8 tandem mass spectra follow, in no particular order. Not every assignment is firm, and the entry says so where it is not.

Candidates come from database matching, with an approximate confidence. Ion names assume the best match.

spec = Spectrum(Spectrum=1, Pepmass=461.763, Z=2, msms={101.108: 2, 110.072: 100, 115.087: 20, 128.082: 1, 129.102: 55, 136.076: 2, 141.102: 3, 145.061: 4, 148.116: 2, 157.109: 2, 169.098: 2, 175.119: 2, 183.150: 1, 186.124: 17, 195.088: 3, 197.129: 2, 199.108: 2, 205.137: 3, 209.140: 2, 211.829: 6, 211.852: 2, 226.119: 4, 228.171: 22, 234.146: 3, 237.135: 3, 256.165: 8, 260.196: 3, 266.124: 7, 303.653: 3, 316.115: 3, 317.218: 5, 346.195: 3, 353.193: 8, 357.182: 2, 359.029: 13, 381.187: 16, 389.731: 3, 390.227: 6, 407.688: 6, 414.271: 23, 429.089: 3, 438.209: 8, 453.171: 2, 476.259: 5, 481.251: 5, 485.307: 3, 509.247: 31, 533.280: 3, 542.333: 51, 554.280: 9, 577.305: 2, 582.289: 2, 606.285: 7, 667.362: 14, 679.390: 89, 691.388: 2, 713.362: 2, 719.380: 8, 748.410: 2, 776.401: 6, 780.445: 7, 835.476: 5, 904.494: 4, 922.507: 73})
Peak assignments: 317.218 [y3 +LGK], 414.271 [y4 +P], 485.307 [y5 +A], 542.333 [y6 +G], 679.390 [y7 +H], 389.731 [y8++ +V], 835.476 [y9 +G], 145.061 [b2 +SG], 381.187 [b4 +VH], 438.209 [b5 +G], 509.247 [b6 +A], 303.653 [b7++ +P], 719.380 [b8 +L], 776.401 [b9 +G], 129.102 [y1-H2O], 186.124 [y2-H2O], 226.119 [b3-H2O], 353.193 [a4], 481.251 [a6], 691.388 [a8], 748.410 [a9], 922.507 [p], 141.102 [internal AP-CO], 169.098 [internal AP], 195.088 [internal HG], 209.140 [internal VH-CO], 237.135 [internal VH], 266.124 [internal HGA], 101.108 [imm. K], 110.072 [imm. H]
Candidate sequences:
#1 SGVHGAPLGK [strong]
Theoretical neutral mass: 921.5032 Da; Bonds covered: 9 of 9

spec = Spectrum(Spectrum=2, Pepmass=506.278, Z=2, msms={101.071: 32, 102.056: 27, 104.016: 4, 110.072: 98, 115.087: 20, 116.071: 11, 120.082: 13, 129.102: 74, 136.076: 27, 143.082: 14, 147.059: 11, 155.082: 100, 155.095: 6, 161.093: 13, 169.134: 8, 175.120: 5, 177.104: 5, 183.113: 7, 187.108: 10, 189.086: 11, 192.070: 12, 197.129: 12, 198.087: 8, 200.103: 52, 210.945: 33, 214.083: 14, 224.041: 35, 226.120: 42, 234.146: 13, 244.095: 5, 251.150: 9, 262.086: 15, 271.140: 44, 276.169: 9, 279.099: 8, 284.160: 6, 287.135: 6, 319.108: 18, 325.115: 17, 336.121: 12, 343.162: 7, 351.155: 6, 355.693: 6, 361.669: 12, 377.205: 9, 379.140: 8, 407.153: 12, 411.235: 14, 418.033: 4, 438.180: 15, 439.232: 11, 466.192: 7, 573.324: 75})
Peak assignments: 234.146 [y2 +SK], 377.205 [y3 +E[Methyl]], 573.324 [y5 +PV], 355.693 [y6++ +H], 189.086 [b2 +TS], 439.232 [b4 +LH], 129.102 [y1-H2O], 284.160 [b3-H2O], 161.093 [a2], 411.235 [a4], 110.072 [imm. H]
Candidate sequences:
#1 TSLHPVE[Methyl]SK [strong]
Theoretical neutral mass: 1010.5397 Da; Bonds covered: 5 of 8

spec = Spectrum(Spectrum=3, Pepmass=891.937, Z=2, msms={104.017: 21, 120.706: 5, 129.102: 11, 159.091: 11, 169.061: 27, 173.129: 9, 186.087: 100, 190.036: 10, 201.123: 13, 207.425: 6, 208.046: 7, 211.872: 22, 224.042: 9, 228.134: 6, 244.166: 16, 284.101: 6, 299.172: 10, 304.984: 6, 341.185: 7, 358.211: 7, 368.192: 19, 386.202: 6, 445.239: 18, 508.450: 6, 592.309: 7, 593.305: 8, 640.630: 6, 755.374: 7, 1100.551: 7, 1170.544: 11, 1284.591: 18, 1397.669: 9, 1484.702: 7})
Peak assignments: 244.166 [y2 +PK], 358.211 [y3 +N], 445.239 [y4 +S], 592.309 [y5 +F], 755.374 [y6 +Y], 1170.544 [y10], 1284.591 [y11 +N], 1397.669 [y12 +I], 1484.702 [y13 +S], 186.087 [b2 +GQ], 299.172 [b3 +I], 386.202 [b4 +S], 129.102 [y1-H2O], 341.185 [y3-NH3], 169.061 [b2-NH3], 368.192 [b4-H2O], 173.129 [internal IS-CO], 201.123 [internal IS], 228.134 [internal IN]
Candidate sequences:
#1 GQISINGNE[Methyl]TYFSNPK [strong]
Theoretical neutral mass: 1781.8584 Da; Bonds covered: 10 of 15

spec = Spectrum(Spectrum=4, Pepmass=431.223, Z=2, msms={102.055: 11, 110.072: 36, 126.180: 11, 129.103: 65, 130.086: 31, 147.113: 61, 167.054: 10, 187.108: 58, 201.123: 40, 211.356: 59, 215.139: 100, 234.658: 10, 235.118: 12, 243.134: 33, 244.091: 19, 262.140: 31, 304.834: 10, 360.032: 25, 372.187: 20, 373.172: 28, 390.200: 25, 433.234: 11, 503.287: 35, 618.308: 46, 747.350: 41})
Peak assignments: 147.113 [y1 +K], 262.140 [y2 +D], 390.200 [y3 +Q], 503.287 [y4 +I], 618.308 [y5 +D], 747.350 [y6 +E], 243.134 [b2 +LE], 129.103 [y1-H2O], 130.086 [y1-NH3], 372.187 [y3-H2O], 373.172 [y3-NH3], 215.139 [a2], 244.091 [internal QD], 102.055 [imm. E]
Candidate sequences:
#1 LEDIQDK picked at isotope +1 [very strong]
Theoretical neutral mass: 859.4287 Da; Bonds covered: 6 of 6

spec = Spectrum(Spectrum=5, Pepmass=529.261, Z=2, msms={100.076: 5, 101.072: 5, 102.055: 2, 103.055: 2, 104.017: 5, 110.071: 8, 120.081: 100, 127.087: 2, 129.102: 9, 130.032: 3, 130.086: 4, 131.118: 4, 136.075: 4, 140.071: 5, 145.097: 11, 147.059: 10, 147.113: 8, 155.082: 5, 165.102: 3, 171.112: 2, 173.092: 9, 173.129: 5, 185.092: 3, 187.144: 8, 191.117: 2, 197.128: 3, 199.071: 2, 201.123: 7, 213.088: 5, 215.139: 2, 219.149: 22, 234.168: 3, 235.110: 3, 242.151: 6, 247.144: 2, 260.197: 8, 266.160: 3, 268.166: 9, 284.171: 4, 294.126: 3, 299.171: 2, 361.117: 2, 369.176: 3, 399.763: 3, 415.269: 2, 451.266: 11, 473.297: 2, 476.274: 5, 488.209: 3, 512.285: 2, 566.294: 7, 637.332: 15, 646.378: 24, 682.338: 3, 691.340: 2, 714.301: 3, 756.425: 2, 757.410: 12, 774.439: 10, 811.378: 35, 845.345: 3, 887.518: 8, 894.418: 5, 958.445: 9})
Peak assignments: 451.266 [y3 +LYR], 566.294 [y4 +D], 637.332 [y5 +A], 811.378 [y6 +C[+71.0371]], 958.445 [y7 +F], 247.144 [b2 +VF], 219.149 [a2], 361.117 [internal C[+71.0371]AD], 120.081 [imm. F], 136.075 [imm. Y]
Candidate sequences:
#1 VFC[+71.0371]ADLYR [moderate]

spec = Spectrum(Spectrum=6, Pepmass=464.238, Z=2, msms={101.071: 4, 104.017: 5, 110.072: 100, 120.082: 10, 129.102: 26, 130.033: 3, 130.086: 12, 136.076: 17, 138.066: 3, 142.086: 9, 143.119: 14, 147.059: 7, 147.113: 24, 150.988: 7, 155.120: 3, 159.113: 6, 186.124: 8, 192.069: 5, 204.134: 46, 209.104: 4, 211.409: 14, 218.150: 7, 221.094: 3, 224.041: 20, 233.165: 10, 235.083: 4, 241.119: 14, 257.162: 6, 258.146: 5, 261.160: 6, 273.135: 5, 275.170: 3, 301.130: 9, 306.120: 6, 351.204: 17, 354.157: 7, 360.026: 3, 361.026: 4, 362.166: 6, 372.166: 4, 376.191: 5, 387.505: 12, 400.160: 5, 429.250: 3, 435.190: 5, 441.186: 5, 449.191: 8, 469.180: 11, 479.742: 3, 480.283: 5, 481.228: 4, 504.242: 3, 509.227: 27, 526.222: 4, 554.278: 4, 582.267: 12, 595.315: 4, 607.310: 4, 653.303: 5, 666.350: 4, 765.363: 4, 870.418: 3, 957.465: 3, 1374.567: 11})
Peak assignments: 147.113 [y1 +K], 275.170 [y2 +Q], 235.083 [b2 +HN[Ammonia-loss]], 306.120 [b3 +A], 469.180 [b4 +Y], 582.267 [b5 +L], 653.303 [b6 +A], 129.102 [y1-H2O], 130.086 [y1-NH3], 257.162 [y2-H2O], 258.146 [y2-NH3], 441.186 [a4], 101.071 [imm. Q], 110.072 [imm. H], 136.076 [imm. Y]
Candidate sequences:
#1 HN[Ammonia-loss]AYLAQK [moderate]

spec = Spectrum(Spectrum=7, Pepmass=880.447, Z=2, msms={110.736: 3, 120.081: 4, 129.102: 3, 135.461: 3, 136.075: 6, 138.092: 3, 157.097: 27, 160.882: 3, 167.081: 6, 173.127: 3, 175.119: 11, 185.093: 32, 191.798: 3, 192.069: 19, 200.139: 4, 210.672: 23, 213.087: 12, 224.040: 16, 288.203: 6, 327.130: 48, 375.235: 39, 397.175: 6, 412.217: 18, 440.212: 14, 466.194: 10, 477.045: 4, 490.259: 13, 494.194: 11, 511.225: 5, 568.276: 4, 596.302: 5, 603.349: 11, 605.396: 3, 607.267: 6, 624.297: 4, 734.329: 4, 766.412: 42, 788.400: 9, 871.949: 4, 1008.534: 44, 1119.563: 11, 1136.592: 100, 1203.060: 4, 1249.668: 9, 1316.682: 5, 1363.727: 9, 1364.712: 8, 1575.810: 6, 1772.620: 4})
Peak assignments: 175.119 [y1 +R], 288.203 [y2 +L], 375.235 [y3 +S], 490.259 [y4 +D], 603.349 [y5 +L], 766.412 [y6 +Y], 1008.534 [y8 +EL], 1136.592 [y9 +Q], 1249.668 [y10 +I], 1363.727 [y11 +N], 1575.810 [y13 +PD], 788.400 [y13++], 185.093 [b2 +PS], 397.175 [b4 +PD], 511.225 [b5 +N], 624.297 [b6 +I], 1119.563 [y9-NH3], 167.081 [b2-H2O], 494.194 [b5-NH3], 607.267 [b6-NH3], 157.097 [a2], 596.302 [a6], 871.949 [p-NH3++], 213.087 [internal PD], 327.130 [internal PDN], 440.212 [internal PDNI], 568.276 [internal PDNIQ], 136.075 [imm. Y]
Candidate sequences:
#1 PSPDNIQELYLDSLR [very strong]
Theoretical neutral mass: 1758.8788 Da; Bonds covered: 11 of 14

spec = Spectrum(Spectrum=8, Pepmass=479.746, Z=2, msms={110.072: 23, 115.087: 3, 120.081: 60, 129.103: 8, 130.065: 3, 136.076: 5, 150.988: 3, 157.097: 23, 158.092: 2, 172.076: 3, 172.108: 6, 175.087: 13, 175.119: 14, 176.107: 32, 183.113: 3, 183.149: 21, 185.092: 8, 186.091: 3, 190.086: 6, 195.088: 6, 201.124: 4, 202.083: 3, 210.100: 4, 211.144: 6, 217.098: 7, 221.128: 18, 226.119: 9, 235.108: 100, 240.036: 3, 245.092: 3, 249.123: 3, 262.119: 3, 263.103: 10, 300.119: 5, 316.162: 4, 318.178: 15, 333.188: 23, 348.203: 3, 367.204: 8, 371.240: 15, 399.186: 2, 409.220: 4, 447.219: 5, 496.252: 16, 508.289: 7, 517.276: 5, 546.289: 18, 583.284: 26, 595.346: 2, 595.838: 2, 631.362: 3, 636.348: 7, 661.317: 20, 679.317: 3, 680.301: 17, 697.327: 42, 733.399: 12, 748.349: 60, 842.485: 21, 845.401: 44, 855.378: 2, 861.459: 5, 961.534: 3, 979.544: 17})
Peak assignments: 175.119 [y1 +R], 318.178 [y2 +E[Methyl]], 447.219 [y3 +E], 546.289 [y4 +V], 661.317 [y5 +D], 748.349 [y6 +S], 845.401 [y7 +P], 211.144 [b2 +LP], 158.092 [y1-NH3], 183.149 [a2], 300.119 [internal PSD], 399.186 [internal PSDV]
Candidate sequences:
#1 LPSDVEE[Methyl]R [strong]
Theoretical neutral mass: 957.4767 Da; Bonds covered: 7 of 7

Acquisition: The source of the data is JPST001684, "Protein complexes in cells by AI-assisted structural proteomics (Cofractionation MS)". The sample material stems from Bacillus subtilis subsp. subtilis str. 168. Enzyme: trypsin. The measurements were made on Q Exactive.